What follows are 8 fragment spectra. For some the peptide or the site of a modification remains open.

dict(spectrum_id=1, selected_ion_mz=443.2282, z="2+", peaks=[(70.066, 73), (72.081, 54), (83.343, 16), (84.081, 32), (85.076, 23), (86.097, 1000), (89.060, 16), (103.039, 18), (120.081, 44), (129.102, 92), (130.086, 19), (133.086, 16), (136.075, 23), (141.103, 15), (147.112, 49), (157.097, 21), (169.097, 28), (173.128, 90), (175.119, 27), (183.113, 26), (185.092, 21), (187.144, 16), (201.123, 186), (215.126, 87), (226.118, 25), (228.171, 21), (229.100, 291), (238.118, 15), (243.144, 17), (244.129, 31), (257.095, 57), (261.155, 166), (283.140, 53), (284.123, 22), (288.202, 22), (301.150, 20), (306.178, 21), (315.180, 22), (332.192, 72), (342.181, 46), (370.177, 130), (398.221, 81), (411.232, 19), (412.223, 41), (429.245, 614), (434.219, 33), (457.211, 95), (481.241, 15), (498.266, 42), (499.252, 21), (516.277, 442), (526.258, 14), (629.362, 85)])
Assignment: C[Pyro-carbamidomethyl]LLSPANK
Reliability: leaning
Peaks accounted for: y1 at 147.112; y2 at 261.155; y3 at 332.192; y4 at 429.245; y4^2 at 215.126; y5 at 516.277; y6 at 629.362; y6^2 at 315.180; b2 at 257.095; b3 at 370.177; b4 at 457.211; y1-H2O at 129.102; y1-NH3 at 130.086; y2-H2O at 243.144; y2-NH3 at 244.129; y4-H2O at 411.232; y5-H2O at 498.266; y5-NH3 at 499.252; y6-H2O^2 at 306.178; a2 at 229.100; a3 at 342.181; p-H2O^2 at 434.219; PA-CO internal at 141.103; SP-CO internal at 157.097; PA internal at 169.097; LS-CO internal at 173.128; LS-H2O internal at 183.113; SP internal at 185.092; LS internal at 201.123; PAN internal at 283.140; imm P at 70.066; imm K-NH3 at 84.081; imm L/I at 86.097

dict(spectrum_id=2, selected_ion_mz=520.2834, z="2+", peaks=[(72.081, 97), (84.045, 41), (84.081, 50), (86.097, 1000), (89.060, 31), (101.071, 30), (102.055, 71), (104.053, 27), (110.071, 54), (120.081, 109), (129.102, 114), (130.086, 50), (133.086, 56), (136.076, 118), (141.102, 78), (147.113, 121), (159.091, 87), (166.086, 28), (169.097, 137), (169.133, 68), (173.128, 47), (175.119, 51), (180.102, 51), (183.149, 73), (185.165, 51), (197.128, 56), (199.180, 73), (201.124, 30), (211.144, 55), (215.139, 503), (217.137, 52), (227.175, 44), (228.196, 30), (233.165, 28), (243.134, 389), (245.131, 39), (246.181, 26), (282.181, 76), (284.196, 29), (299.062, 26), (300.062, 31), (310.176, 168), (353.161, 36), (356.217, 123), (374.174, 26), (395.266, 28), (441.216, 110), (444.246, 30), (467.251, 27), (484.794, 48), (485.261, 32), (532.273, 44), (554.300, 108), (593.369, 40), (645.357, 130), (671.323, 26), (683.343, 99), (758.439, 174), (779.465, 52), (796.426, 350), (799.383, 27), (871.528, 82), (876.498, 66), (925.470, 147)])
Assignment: LELELMYK via the M+1 peak
Reliability: fairly confident
Modified residues: none; Calculated monoisotopic mass: 1037.5467 Da; Bonds covered: 7 of 7; Residues the ladder does not order: none
Peaks accounted for: y1 at 147.113; y2 at 310.176; y3 at 441.216; y4 at 554.300; y5 at 683.343; y6 at 796.426; y7 at 925.470; b2 at 243.134; b3 at 356.217; b4 at 485.261; y1-H2O at 129.102; y1-NH3 at 130.086; b4-H2O at 467.251; a2 at 215.139; LM-CO internal at 217.137; LM internal at 245.131; ELM internal at 374.174; imm E-H2O at 84.045; imm K-NH3 at 84.081; imm L/I at 86.097; imm E at 102.055; imm M at 104.053; imm Y at 136.076

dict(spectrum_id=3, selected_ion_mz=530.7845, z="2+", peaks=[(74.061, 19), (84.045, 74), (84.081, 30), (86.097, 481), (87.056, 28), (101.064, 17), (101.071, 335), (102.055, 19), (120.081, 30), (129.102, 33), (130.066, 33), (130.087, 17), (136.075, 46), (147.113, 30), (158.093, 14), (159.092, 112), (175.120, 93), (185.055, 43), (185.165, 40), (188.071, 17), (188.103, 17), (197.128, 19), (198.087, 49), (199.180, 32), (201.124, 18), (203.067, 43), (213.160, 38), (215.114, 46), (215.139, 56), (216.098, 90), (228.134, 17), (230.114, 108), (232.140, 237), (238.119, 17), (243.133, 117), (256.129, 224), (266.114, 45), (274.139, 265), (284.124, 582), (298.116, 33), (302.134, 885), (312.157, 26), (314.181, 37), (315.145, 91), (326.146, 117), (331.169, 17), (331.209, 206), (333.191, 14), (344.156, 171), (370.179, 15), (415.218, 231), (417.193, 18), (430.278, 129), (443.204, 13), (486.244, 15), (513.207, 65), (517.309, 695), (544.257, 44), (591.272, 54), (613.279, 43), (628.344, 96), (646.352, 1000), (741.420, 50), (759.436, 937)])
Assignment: [Formyl]-SSVLESVVGR
Reliability: fairly confident
Modified residues: formylation on the N-terminus; Calculated monoisotopic mass: 1059.5560 Da; Bonds covered: 8 of 9; Residues the ladder does not order: S1-S2
Peaks accounted for: y1 at 175.120; y2 at 232.140; y3 at 331.209; y4 at 430.278; y5 at 517.309; y6 at 646.352; y7 at 759.436; b2 at 203.067; b3 at 302.134; b4 at 415.218; b5 at 544.257; y1-NH3 at 158.093; y2-NH3 at 215.114; y3-NH3 at 314.181; y6-H2O at 628.344; y7-H2O at 741.420; b2-H2O at 185.055; b3-H2O at 284.124; b6-H2O at 613.279; a3 at 274.139; VL-CO internal at 185.165; VL internal at 213.160; LE-CO internal at 215.139; LE internal at 243.133; imm E-H2O at 84.045; imm L/I at 86.097; imm E at 102.055

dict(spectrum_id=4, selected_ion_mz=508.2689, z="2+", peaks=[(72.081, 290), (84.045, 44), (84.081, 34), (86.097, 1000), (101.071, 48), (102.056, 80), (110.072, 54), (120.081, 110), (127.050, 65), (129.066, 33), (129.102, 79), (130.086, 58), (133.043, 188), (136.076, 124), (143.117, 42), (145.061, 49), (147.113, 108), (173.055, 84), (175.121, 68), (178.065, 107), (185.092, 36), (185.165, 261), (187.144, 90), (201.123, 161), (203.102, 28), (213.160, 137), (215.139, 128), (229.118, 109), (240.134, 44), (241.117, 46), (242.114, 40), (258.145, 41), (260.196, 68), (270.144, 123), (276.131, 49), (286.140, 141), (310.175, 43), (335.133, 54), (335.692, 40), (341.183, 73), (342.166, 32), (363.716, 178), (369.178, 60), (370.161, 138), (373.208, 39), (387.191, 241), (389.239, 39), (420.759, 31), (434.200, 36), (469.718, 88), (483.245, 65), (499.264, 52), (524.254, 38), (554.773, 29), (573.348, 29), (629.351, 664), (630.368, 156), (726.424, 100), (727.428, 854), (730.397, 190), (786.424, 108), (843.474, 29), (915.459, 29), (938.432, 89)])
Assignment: GDLTPE[Methyl]ELK
Reliability: leaning
Competing matches: GDLTPEE[Methyl]LK (doubtful)
Peaks accounted for (top candidate): y1 at 147.113; y2 at 260.196; y3 at 389.239; y5 at 629.351; y6 at 730.397; y7 at 843.474; b2 at 173.055; b3 at 286.140; b4 at 387.191; y1-H2O at 129.102; y1-NH3 at 130.086; b4-H2O at 369.178; a2 at 145.061; a3 at 258.145; p-H2O^2 at 499.264; TPE[Methyl] internal at 342.166; PE[Methyl]E internal at 370.161; PE[Methyl]EL internal at 483.245; imm E-H2O at 84.045; imm K-NH3 at 84.081; imm L/I at 86.097; imm E at 102.056

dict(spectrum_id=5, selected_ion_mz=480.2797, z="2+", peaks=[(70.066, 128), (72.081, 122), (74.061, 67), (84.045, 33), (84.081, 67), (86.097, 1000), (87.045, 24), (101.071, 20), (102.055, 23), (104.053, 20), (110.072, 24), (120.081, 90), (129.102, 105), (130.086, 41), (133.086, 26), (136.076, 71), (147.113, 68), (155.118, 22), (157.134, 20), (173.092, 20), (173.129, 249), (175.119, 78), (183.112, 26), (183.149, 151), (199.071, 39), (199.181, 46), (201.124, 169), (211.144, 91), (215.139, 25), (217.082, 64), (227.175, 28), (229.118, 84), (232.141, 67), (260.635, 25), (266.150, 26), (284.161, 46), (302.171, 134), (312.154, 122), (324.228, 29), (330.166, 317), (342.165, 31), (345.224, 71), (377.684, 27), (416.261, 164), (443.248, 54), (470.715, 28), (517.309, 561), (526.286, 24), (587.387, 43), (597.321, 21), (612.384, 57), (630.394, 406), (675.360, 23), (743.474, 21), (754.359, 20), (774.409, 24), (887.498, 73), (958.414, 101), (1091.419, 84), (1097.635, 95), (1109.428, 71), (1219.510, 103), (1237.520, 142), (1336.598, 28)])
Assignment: [Formyl]-STLLTAIGR
Reliability: leaning
Competing matches: S[Formyl]TLLTAIGR (doubtful); ST[Formyl]LLTAIGR (doubtful)
Peaks accounted for (top candidate): y1 at 175.119; y2 at 232.141; y3 at 345.224; y4 at 416.261; y5 at 517.309; y6 at 630.394; y7 at 743.474; b2 at 217.082; b3 at 330.166; b4 at 443.248; y6-H2O at 612.384; b2-H2O at 199.071; b3-H2O at 312.154; b5-H2O at 526.286; b6-H2O at 597.321; a3 at 302.171; TA internal at 173.092; LL-CO internal at 199.181; TL internal at 215.139; LL internal at 227.175; imm T at 74.061; imm L/I at 86.097

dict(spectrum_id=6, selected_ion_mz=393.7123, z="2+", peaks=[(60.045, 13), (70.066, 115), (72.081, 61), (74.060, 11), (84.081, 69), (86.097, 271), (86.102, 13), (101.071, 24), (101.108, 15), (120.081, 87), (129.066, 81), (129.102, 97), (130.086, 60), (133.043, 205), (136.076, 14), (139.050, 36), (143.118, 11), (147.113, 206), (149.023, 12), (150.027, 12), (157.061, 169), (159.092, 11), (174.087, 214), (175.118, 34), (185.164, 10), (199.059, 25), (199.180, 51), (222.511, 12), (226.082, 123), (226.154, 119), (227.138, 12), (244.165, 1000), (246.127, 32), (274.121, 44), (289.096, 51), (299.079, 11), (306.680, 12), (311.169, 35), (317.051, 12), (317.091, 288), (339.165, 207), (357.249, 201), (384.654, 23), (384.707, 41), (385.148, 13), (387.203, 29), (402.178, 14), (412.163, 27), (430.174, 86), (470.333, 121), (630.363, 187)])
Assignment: [Formyl]-GAC[Carbamidomethyl]LLPK
Reliability: fairly confident
Modified residues: formylation on the N-terminus and carbamidomethylation on C3; Calculated monoisotopic mass: 785.4106 Da; Bonds covered: 5 of 6; Residues the ladder does not order: G1-A2
Peaks accounted for: y1 at 147.113; y2 at 244.165; y3 at 357.249; y4 at 470.333; y5 at 630.363; b2 at 157.061; b3 at 317.091; b4 at 430.174; y1-H2O at 129.102; y1-NH3 at 130.086; y2-H2O at 226.154; y2-NH3 at 227.138; b2-H2O at 139.050; b3-H2O at 299.079; b4-H2O at 412.163; a2 at 129.066; a3 at 289.096; a4 at 402.178; p-H2O^2 at 384.707; C[Carbamidomethyl]L-CO internal at 246.127; C[Carbamidomethyl]L internal at 274.121; C[Carbamidomethyl]LL internal at 387.203; imm P at 70.066; imm K-NH3 at 84.081; imm L/I at 86.097; imm K at 101.108; imm C(cam) at 133.043

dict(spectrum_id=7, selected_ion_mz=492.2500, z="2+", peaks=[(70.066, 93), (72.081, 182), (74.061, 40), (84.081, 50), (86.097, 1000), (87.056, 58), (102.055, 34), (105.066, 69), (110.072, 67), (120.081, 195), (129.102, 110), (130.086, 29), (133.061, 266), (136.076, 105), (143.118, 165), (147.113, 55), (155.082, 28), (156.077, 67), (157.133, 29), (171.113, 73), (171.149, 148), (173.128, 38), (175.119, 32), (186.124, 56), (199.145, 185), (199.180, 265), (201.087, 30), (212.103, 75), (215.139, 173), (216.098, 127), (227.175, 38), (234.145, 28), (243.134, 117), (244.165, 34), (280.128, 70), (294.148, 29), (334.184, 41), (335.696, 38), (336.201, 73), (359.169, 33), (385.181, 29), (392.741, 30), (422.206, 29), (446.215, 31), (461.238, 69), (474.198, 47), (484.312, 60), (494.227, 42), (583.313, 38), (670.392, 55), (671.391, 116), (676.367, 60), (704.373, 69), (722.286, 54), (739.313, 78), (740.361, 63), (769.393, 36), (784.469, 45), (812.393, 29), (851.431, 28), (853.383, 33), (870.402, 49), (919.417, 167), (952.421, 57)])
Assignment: LEFVEAM[Oxidation]K via the M+1 peak
Reliability: tentative
Peaks accounted for: y1 at 147.113; y2 at 294.148; y4 at 494.227; y6 at 740.361; b2 at 243.134; y1-H2O at 129.102; y1-NH3 at 130.086; y6-CH4SO at 676.367; a2 at 215.139; imm V at 72.081; imm K-NH3 at 84.081; imm L/I at 86.097; imm E at 102.055; imm F at 120.081

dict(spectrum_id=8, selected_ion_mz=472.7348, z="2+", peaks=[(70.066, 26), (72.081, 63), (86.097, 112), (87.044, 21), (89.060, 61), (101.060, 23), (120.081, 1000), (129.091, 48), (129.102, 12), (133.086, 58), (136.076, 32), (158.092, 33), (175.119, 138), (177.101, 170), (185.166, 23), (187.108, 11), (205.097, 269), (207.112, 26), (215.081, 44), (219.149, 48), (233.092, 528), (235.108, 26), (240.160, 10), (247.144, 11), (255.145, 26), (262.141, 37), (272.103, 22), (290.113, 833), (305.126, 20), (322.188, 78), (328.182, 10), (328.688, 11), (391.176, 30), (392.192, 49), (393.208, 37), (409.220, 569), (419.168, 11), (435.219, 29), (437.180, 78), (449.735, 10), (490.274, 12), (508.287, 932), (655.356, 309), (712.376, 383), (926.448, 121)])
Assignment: [Formyl]-GFGFVSFR
Reliability: fairly confident
Modified residues: formylation on the N-terminus; Calculated monoisotopic mass: 943.4552 Da; Bonds covered: 6 of 7; Residues the ladder does not order: G1-F2
Peaks accounted for: y1 at 175.119; y2 at 322.188; y3 at 409.220; y4 at 508.287; y5 at 655.356; y5^2 at 328.182; y6 at 712.376; b2 at 233.092; b3 at 290.113; b4 at 437.180; y1-NH3 at 158.092; y3-NH3 at 392.192; y4-H2O at 490.274; b2-H2O at 215.081; b3-H2O at 272.103; b4-H2O at 419.168; a2 at 205.097; VS internal at 187.108; SF-CO internal at 207.112; FV-CO internal at 219.149; SF internal at 235.108; FV internal at 247.144; imm V at 72.081; imm F at 120.081

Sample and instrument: Derived from Arabidopsis thaliana. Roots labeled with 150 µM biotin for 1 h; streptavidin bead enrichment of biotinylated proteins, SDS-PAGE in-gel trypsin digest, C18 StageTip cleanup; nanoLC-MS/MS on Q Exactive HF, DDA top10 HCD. Proteins were proteolysed with trypsin. Instrument for these spectra: Q Exactive HF. Processing: isotope clusters collapsed and converted to charge 1; other peaks left as measured.